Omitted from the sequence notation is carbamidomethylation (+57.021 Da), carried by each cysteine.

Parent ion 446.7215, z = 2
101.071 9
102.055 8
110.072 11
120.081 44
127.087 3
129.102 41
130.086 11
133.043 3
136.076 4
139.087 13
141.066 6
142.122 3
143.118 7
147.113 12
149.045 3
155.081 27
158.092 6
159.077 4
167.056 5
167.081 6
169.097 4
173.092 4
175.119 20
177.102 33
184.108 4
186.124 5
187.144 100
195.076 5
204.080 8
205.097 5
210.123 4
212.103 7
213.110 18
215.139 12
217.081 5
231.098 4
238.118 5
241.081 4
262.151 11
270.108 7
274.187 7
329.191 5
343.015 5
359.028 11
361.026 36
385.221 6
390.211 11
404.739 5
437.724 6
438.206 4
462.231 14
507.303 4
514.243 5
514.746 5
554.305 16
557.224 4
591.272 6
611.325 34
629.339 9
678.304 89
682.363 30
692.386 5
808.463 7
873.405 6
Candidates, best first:
1) TISEAESR, 99%
PTMs: none
Formula: C35H61N11O16
Calculated mass: 891.4298 Da
Precursor mass error: -1.5 ppm
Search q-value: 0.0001
Source protein: Golgi apparatus membrane protein TVP23 homolog B (Tvp23b, Q9D8T4)
Position in protein: 118-125
Order not fixed by the main ion series: T1-I2, A5-E6
Fragment assignments:
101.071 9 n/a
102.055 8 E immonium
110.072 11 n/a
120.081 44 n/a
127.087 3 n/a
129.102 41 n/a
130.086 11 n/a
133.043 3 n/a
136.076 4 n/a
139.087 13 n/a
141.066 6 n/a
142.122 3 n/a
143.118 7 n/a
147.113 12 n/a
149.045 3 n/a
155.081 27 n/a
158.092 6 y1-NH3
159.077 4 n/a
167.056 5 n/a
167.081 6 n/a
169.097 4 n/a
173.092 4 n/a
175.119 20 y1
177.102 33 n/a
184.108 4 n/a
186.124 5 n/a
187.144 100 a2
195.076 5 n/a
204.080 8 n/a
205.097 5 n/a
210.123 4 n/a
212.103 7 n/a
213.110 18 n/a
215.139 12 b2
217.081 5 n/a
231.098 4 n/a
238.118 5 n/a
241.081 4 n/a
262.151 11 y2
270.108 7 n/a
274.187 7 n/a
329.191 5 n/a
343.015 5 n/a
359.028 11 n/a
361.026 36 n/a
385.221 6 n/a
390.211 11 n/a
404.739 5 n/a
437.724 6 n/a
438.206 4 precursor-NH3(2+)
462.231 14 y4
507.303 4 n/a
514.243 5 n/a
514.746 5 n/a
554.305 16 n/a
557.224 4 n/a
591.272 6 y5
611.325 34 n/a
629.339 9 n/a
678.304 89 y6
682.363 30 n/a
692.386 5 n/a
808.463 7 n/a
873.405 6 n/a

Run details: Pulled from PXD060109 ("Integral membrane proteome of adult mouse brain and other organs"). The sample was taken from Mus musculus. Proteolysis was carried out with trypsin.